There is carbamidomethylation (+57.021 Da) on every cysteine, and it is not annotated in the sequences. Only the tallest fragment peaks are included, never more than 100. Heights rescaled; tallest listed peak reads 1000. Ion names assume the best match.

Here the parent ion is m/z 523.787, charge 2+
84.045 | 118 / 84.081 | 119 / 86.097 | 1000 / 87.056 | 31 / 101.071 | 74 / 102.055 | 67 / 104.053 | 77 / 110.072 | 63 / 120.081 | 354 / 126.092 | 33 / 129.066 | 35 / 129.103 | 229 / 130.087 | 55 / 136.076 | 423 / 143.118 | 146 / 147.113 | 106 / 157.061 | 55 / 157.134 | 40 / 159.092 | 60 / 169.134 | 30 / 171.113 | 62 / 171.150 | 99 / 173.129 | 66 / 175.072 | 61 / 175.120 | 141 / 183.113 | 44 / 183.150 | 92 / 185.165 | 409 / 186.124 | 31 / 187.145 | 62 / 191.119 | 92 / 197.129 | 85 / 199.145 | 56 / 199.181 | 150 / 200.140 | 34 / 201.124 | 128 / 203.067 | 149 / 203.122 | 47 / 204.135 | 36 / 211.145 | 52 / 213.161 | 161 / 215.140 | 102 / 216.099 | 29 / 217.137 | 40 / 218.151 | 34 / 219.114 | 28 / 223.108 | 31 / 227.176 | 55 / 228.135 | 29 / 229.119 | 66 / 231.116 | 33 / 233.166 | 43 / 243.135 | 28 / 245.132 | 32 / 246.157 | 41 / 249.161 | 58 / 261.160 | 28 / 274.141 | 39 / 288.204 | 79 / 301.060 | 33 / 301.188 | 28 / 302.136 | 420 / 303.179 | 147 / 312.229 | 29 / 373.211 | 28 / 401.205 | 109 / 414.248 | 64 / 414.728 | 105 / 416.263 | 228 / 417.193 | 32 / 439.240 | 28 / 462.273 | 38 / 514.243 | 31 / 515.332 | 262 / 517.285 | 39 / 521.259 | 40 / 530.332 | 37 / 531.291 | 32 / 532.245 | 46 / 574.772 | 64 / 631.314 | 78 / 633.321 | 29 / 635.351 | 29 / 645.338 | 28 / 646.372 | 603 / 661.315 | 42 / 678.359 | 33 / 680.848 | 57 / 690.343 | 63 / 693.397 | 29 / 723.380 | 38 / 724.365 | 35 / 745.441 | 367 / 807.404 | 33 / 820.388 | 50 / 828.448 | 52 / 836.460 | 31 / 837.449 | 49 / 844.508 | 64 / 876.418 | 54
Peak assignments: 175.120 = y1, 246.157 = y2, 303.179 = y3, 416.263 = y4, 515.332 = y5, 646.372 = y6, 745.441 = y7, 844.508 = y8, 203.067 = b2, 302.136 = b3, 401.205 = b4, 532.245 = b5, 631.314 = b6, 414.248 = y8-NH3^2, 175.072 = a2, 274.141 = a3, 373.211 = a4, 101.071 = GA-CO internal, 129.066 = GA internal, 143.118 = IG-CO internal, 171.113 = IG internal, 171.150 = VV-CO internal, 185.165 = VI-CO internal, 199.145 = VV internal, 203.122 = VM-CO internal, 213.161 = VI internal, 231.116 = VM internal, 86.097 = immonium L/I, 104.053 = immonium M
Match: SDVVMVIGAR [firm]
PTMs: none
Elemental formula: C44H79N13O14S
Calculated mass: 1045.5590 Da
Share of listed intensity explained: 53%
Backbone bonds with an ion: 8 of 9
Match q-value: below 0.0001
Observed mass: 1045.559 Da
Order not shown by the fragments: S1-D2

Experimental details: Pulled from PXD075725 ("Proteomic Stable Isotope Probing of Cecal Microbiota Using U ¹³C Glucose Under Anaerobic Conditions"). Sample conditions: organism: mouse cecal microbiota; treatment: 100% U-13C glucose labelling; medium: deoxygenated M9 medium with 0.3 g/L sodium thioglycolate; setting: anaerobic incubation. The proteins underwent trypsin digestion. Instrument: Orbitrap Fusion Lumos (fragmentation by HCD).